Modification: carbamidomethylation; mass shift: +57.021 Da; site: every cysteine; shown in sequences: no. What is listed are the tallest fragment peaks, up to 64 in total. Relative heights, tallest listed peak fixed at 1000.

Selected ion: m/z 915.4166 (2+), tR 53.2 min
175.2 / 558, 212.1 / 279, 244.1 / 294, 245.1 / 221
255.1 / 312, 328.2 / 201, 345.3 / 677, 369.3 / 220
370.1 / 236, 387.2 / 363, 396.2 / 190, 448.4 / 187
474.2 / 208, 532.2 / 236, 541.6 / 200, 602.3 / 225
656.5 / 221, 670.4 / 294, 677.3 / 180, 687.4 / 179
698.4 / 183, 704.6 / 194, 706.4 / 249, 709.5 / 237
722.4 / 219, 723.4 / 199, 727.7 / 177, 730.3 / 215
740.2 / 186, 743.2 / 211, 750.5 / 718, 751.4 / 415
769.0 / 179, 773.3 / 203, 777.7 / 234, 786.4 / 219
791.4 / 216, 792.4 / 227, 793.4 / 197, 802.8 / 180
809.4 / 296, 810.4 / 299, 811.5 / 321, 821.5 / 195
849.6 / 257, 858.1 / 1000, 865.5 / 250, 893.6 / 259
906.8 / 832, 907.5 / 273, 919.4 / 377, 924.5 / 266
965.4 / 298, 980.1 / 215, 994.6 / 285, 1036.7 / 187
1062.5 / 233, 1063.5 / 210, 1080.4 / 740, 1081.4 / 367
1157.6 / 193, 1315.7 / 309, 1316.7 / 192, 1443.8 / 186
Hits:
  N(deam)RDQGTYEDYLEGLR | 0.99
Mods: deamidation on N1
Chemical formula: C77H116N22O30
Error: -2.3 ppm
Matched intensity: 48%
Bond coverage: 9 of 14
Protein's organism: Mus musculus
Observed mass: 1828.819 Da
Stretches of unproven order: R2-D3, G5-T6, Y10-E12, G13-L14
Annotated peaks:
175.2 / 558 <y1>, 212.1 / 279 <unassigned>, 244.1 / 294 <a2>, 245.1 / 221 <unassigned>
255.1 / 312 <b2-NH3>, 328.2 / 201 <unassigned>, 345.3 / 677 <y3>, 369.3 / 220 <b3-H2O>
370.1 / 236 <b3-NH3>, 387.2 / 363 <b3>, 396.2 / 190 <unassigned>, 448.4 / 187 <unassigned>
474.2 / 208 <unassigned>, 532.2 / 236 <unassigned>, 541.6 / 200 <unassigned>, 602.3 / 225 <unassigned>
656.5 / 221 <unassigned>, 670.4 / 294 <unassigned>, 677.3 / 180 <unassigned>, 687.4 / 179 <unassigned>
698.4 / 183 <unassigned>, 704.6 / 194 <unassigned>, 706.4 / 249 <unassigned>, 709.5 / 237 <unassigned>
722.4 / 219 <y12²⁺>, 723.4 / 199 <unassigned>, 727.7 / 177 <unassigned>, 730.3 / 215 <unassigned>
740.2 / 186 <unassigned>, 743.2 / 211 <unassigned>, 750.5 / 718 <y6>, 751.4 / 415 <y6 M+1>
769.0 / 179 <unassigned>, 773.3 / 203 <unassigned>, 777.7 / 234 <unassigned>, 786.4 / 219 <unassigned>
791.4 / 216 <unassigned>, 792.4 / 227 <unassigned>, 793.4 / 197 <unassigned>, 802.8 / 180 <unassigned>
809.4 / 296 <unassigned>, 810.4 / 299 <unassigned>, 811.5 / 321 <unassigned>, 821.5 / 195 <unassigned>
849.6 / 257 <unassigned>, 858.1 / 1000 <y14²⁺>, 865.5 / 250 <y7>, 893.6 / 259 <unassigned>
906.8 / 832 <precursor-H2O²⁺>, 907.5 / 273 <unassigned>, 919.4 / 377 <unassigned>, 924.5 / 266 <unassigned>
965.4 / 298 <b8>, 980.1 / 215 <unassigned>, 994.6 / 285 <y8>, 1036.7 / 187 <unassigned>
1062.5 / 233 <b9-H2O>, 1063.5 / 210 <unassigned>, 1080.4 / 740 <b9>, 1081.4 / 367 <b9 M+1>
1157.6 / 193 <y9>, 1315.7 / 309 <y11>, 1316.7 / 192 <y11 M+1>, 1443.8 / 186 <y12>

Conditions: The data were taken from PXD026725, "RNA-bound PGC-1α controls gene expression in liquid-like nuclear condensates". The sample originates from Mus musculus. Peptides were produced with trypsin as the protease. Fragments were measured at unit resolution, so match them within 0.5 m/z.